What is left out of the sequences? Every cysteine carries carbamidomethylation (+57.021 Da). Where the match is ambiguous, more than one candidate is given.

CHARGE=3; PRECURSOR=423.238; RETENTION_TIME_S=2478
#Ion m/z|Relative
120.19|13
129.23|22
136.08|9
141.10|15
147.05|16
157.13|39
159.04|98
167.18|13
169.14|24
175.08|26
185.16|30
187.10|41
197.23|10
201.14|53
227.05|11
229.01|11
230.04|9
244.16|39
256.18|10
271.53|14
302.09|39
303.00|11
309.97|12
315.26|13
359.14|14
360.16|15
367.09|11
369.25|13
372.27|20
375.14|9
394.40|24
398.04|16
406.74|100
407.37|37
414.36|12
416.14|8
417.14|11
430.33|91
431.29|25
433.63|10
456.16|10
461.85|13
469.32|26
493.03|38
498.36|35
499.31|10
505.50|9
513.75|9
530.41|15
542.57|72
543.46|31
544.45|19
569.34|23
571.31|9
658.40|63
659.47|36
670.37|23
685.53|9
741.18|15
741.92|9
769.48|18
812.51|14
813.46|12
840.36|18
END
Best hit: SPVGDIRIDAPK, very high, 99%
Mods: none
Elemental formula: C55H94N16O18
Matched intensity: 34%
Backbone bonds with an ion: 8 of 11
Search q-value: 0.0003
Assigned peaks:
| m/z | ion |
|---|---|
| 147.05 | y1 |
| 244.16 | y2 |
| 315.26 | y3 |
| 430.33 | y4 |
| 812.51 | y7 |
| 406.74 | y7++ |
| 493.03 | y9++ |
| 542.57 | y10++ |
| 185.16 | b2 |
| 569.34 | b6 |
| 167.18 | b2-H2O |
| 157.13 | a2 |
| 256.18 | a3 |
| 431.29 | y4 iso1 |

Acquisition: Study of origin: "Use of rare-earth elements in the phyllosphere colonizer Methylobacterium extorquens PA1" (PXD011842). The sample was prepared from Methylorubrum extorquens PA1. Sample conditions: strain: PA1; material: bacterial cells. The enzyme used for digestion was trypsin. Instrument used: Orbitrap Fusion. Fragmentation used: HCD. Fragments were measured at unit resolution, so match them within 0.5 m/z.